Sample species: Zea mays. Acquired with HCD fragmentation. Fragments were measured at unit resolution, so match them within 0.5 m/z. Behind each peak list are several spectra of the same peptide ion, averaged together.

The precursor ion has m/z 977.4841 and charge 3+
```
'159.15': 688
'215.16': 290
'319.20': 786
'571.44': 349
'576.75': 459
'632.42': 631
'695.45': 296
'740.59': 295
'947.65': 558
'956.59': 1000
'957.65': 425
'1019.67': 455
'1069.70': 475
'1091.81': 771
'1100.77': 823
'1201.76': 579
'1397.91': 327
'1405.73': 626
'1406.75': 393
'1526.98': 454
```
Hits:
1. RNGITPTSELTILEHDGDSYVAEIDGK: fairly high
Elemental formula: C125H200N34O47; Matched intensity: 58%
Peak assignments:
319.20 → y3+
632.42 → y6+
1405.73 → y13+
740.59 → b7+
956.59 → b9+
1069.70 → b10+
1100.77 → b20++
1091.81 → b20-H2O++
957.65 → b9+ M+1
1406.75 → y13+ M+1